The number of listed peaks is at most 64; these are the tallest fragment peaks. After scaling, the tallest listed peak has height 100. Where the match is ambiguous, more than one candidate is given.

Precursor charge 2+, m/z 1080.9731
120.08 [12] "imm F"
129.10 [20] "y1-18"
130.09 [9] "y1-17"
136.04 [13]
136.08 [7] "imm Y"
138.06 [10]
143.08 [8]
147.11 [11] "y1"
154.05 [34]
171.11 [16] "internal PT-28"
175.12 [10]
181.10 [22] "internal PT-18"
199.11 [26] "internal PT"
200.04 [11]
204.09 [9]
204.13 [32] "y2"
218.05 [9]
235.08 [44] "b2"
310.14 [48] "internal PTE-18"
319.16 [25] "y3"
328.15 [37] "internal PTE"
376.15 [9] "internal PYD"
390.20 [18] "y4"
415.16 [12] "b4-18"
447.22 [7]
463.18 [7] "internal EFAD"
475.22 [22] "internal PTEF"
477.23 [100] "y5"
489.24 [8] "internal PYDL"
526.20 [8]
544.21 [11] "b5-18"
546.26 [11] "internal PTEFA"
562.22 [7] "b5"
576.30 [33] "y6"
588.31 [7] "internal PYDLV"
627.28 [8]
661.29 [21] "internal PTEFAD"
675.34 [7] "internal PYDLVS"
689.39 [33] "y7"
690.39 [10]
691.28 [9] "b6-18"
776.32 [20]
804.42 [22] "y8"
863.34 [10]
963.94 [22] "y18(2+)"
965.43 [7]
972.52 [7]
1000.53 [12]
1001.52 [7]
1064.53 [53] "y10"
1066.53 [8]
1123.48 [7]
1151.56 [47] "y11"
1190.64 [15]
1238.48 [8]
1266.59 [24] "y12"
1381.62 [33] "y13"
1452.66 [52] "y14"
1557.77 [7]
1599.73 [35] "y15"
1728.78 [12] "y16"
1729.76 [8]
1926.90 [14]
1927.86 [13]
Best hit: SM(ox)PTEFADDSPYDLVSADGK
Chance of being right: 0.99
Other possibilities: none close
Mods: oxidation on M2
Molecular formula: C92H137N21O37S
Error: +5.2 ppm
Backbone bonds with an ion: 16 of 19
Observed mass: 2159.932 Da

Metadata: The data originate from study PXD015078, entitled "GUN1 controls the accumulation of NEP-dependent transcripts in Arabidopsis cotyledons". In terms of species, the sample is from Arabidopsis thaliana. Conditions of this sample: strain: Col-0; genotype: wild type; material: seedlings (cotyledons); treatment: lincomycin; time: 6 days after sowing; extract: soluble protein fraction. The peptides come from proteins digested with trypsin. The peptides were measured on Q Exactive.